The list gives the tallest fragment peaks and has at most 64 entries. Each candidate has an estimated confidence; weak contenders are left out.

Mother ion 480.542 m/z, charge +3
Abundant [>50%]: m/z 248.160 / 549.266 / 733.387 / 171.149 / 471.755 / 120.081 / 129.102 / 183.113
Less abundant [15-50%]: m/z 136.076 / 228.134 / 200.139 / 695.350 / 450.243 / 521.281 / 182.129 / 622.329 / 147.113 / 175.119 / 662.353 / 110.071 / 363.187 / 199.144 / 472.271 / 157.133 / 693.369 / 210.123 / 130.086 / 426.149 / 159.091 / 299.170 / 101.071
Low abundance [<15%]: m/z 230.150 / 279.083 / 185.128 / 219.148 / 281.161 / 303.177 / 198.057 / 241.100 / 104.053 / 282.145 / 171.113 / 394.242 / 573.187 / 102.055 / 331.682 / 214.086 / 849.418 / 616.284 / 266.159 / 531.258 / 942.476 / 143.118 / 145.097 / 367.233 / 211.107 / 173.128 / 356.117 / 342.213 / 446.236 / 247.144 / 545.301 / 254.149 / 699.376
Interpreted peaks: 101.07 immonium Q, 104.05 immonium M, 120.08 immonium F, 175.12 y1, 279.08 b2, 303.18 y2, 426.15 b3, 450.24 y3, 521.28 y4, 573.19 b4, 622.33 y5, 693.37 y6, 849.42 y8-H2O
Assignment: M[+15.9949]MFM[+15.9949]SSATAFQR (possible, 60%); alternatively MM[+15.9949]FM[+15.9949]SSATAFQR (unlikely, 35%)
The site of the modification is ambiguous.
Taxon: Mus musculus

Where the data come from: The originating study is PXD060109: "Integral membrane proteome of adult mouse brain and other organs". Biological source: Mus musculus. Conditions of this sample: genotype: wild type; material: lung; extract: integral membrane fraction (carbonate-extracted); time: adult. Peptides were generated by digestion with trypsin.